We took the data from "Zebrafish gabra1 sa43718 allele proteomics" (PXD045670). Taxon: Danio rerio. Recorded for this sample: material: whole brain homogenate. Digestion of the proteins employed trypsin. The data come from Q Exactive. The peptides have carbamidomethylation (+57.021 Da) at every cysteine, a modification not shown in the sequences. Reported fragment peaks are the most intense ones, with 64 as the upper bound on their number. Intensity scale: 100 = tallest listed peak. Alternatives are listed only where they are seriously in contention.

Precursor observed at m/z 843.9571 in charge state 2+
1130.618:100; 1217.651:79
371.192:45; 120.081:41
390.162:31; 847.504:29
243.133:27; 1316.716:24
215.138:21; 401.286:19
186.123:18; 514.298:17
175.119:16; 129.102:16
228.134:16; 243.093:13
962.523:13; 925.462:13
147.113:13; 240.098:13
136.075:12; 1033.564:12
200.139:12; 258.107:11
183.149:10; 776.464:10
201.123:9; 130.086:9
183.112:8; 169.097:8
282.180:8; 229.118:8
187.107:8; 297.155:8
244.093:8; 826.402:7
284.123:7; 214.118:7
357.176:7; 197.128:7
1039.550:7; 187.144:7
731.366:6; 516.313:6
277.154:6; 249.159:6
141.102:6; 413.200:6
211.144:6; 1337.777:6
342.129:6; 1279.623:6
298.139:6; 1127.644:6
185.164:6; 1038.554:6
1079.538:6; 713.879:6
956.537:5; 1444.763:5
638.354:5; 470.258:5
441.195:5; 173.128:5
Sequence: IEQVSPADAFLDLIR - high
Modifications: none | Chemical formula: C76H123N19O24 | Precursor error: +0.5 ppm | Bond coverage: 11 of 14 | Observed mass: 1685.900 Da | Order not fixed by the main ion series: I1-E2, F10-L11
Assignments: [(1130.618, "y_10"), (1217.651, "y_11"), (371.192, "b_3"), (120.081, "imm F"), (847.504, "y_7"), (243.133, "b_2"), (1316.716, "y_12"), (215.138, "a_2"), (401.286, "y_3"), (175.119, "y_1"), (228.134, "internal QV"), (962.523, "y_8"), (240.098, "internal EQ-H2O"), (1033.564, "y_9"), (200.139, "internal QV-CO"), (258.107, "internal EQ"), (776.464, "y_6"), (201.123, "internal LD-CO"), (169.097, "internal PA"), (229.118, "internal LD"), (187.107, "internal VS"), (284.123, "internal PAD"), (357.176, "internal EQV"), (516.313, "y_4"), (141.102, "internal PA-CO"), (713.879, "y_13-H2O++"), (1444.763, "y_13"), (470.258, "b_4")]